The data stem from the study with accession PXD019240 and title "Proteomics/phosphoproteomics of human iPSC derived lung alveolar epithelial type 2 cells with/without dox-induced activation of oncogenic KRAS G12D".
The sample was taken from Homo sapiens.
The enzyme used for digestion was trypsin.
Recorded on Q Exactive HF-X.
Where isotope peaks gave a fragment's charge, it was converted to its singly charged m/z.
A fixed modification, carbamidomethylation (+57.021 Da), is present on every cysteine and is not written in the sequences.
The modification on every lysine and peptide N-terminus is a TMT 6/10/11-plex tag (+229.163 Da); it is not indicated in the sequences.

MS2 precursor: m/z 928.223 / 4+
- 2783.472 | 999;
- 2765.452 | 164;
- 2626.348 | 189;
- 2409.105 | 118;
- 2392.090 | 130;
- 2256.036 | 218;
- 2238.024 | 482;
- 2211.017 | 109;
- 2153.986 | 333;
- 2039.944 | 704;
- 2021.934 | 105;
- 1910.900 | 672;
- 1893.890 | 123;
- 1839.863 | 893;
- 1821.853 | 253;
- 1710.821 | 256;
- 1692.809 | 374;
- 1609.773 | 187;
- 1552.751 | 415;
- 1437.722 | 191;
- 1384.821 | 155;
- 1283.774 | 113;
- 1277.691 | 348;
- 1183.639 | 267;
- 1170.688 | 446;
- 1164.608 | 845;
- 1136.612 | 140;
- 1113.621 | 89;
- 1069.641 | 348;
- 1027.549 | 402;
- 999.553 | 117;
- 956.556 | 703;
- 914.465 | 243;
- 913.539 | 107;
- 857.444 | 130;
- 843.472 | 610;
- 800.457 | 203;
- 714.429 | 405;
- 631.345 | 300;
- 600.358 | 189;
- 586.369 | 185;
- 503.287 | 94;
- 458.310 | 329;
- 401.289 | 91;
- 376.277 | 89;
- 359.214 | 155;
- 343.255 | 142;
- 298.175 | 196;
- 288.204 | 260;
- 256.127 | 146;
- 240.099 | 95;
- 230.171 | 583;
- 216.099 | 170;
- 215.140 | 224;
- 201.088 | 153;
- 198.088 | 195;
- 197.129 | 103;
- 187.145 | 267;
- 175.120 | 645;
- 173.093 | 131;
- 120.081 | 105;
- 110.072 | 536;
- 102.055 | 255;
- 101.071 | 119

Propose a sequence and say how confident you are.
1) LCQPEGIHICDGTEAENTATLTLLEQQGLIR	99%

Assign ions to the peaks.
175.120 is y1, 288.204 is y2, 401.289 is y3, 458.310 is y4, 586.369 is y5, 714.429 is y6, 843.472 is y7, 956.556 is y8, 1069.641 is y9, 1170.688 is y10, 1283.774 is y11, 1384.821 is y12, 343.255 is b1, 503.287 is b2, 631.345 is b3, 857.444 is b5, 914.465 is b6, 1027.549 is b7, 1164.608 is b8, 1277.691 is b9, 1437.722 is b10, 1552.751 is b11, 1609.773 is b12, 1710.821 is b13, 1839.863 is b14, 1910.900 is b15, 2039.944 is b16, 2153.986 is b17, 1692.809 is b13-18, 1821.853 is b14-18, 1893.890 is b15-17, 2021.934 is b16-18, 2238.024 is b18-17, 2409.105 is b20-18, 999.553 is a7, 1136.612 is a8, 173.093 is internal TA, 187.145 is internal TL-28, 197.129 is internal TL-18, 198.088 is internal NT-18, 201.088 is internal EA, 215.140 is internal TL, 216.099 is internal NT, 101.071 is immonium Q, 102.055 is immonium E, 110.072 is immonium H, 230.171 is tag ion

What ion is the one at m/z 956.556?
The signal at m/z 956.556 is annotated y8: the last 8 residues (LEQQGLIR), charge 1+.